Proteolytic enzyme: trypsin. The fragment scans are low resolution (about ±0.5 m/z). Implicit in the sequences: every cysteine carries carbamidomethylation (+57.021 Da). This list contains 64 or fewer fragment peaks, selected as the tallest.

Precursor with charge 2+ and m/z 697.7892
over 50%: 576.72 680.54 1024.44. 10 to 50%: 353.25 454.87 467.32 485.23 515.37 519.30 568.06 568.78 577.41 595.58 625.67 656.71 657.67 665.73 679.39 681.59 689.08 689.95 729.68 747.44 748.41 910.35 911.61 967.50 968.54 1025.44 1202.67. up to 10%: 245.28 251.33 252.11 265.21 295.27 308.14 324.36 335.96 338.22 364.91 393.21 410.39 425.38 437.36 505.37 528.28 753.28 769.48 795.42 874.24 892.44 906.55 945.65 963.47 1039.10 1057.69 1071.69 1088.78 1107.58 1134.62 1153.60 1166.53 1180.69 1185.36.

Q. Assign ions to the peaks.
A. y2 = 338.22; y5 = 747.44; y7 = 967.50; y8 = 1024.44; y9^2 = 576.72; b7 = 795.42; b3-18 = 353.25; b5-18 or y3-18 = 467.32; y3 or b5 = 485.23; y6 or b8 = 910.35; precursor-18^2 = 689.08; y8 iso1 = 1025.44

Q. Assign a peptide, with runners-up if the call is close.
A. EIQGGYM[Oxidation]DM[Oxidation]YR, probability 99%

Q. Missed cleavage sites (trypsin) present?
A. No missed cleavages.

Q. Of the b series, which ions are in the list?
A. b7.

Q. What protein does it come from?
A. NEDD4-binding protein 3 (N4BP3, O15049), residues 506 to 516.

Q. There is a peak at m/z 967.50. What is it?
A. m/z 967.50 is due to y7, that is, the last 7 residues (GYMDMYR), charge 1+.